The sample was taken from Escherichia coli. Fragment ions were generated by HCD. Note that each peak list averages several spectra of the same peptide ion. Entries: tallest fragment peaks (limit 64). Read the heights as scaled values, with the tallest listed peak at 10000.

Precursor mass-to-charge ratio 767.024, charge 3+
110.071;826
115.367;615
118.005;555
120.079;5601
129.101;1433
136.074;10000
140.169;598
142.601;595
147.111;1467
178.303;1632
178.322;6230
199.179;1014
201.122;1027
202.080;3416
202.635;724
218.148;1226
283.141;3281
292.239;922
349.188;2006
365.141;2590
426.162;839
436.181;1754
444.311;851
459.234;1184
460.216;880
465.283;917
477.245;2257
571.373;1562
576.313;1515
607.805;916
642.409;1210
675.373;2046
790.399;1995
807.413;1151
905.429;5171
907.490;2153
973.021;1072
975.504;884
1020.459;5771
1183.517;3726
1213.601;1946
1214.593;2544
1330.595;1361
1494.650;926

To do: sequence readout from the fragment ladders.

Neutral precursor mass: 2298.050 Da, from m/z 767.024 at charge 3+.

y fragments, read from the C-terminus, starting with one water and one proton (19.018):
y1 147.111: +128.093 = K
y2 218.148: +71.037 = A
y3 349.188: +131.040 = M
y4 477.245: +128.057 = Q
y5 576.313: +99.068 = V
y6 675.373: +99.060 = V
y7 790.399: +115.026 = D
y8 905.429: +115.030 = maybe D
y9 1020.459: +115.030 = D
y10 1183.517: +163.058 = Y
y11 1330.595: +147.078 = F
Intact peptide (MH+) less the final y ion: 968.46 = an unresolved gap

b series | from N-terminus | start H+ (1.007):
b2 202.080: +201.073 = a gap that may be N + S (this step gives no order)
b3 365.141: +163.061 = Y
b4 436.181: +71.040 = A

b 436.181 plus y 1330.595 differs from the neutral mass plus two protons by 533.29 = an unresolved gap

What the steps support is {201.073}YA{533.29}FYD{115.030}DVVQMAK; they leave the rest open.

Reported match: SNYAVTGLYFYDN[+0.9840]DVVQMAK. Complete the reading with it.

The gap of 201.073 is SN, calculated 201.075.
The gap of 533.29 is VTGLY, calculated 533.285.
The gap of 115.030 is N[+0.9840], calculated 115.027.
Peptide mass: 2298.051 Da (calculated).

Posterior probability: 99%
Ions assigned:
120.079,Imm-F
129.101,y1-H2O+
136.074,Imm-Y
147.111,y1+
201.122,y2-NH3+
202.080,b2+
218.148,y2+
349.188,y3+
365.141,b3+
426.162,FYD internal
436.181,b4+
459.234,y4-H2O+
460.216,y4-NH3+
477.245,y4+
576.313,y5+
675.373,y6+
790.399,y7+
905.429,y8+
1020.459,y9+
1183.517,y10+
1330.595,y11+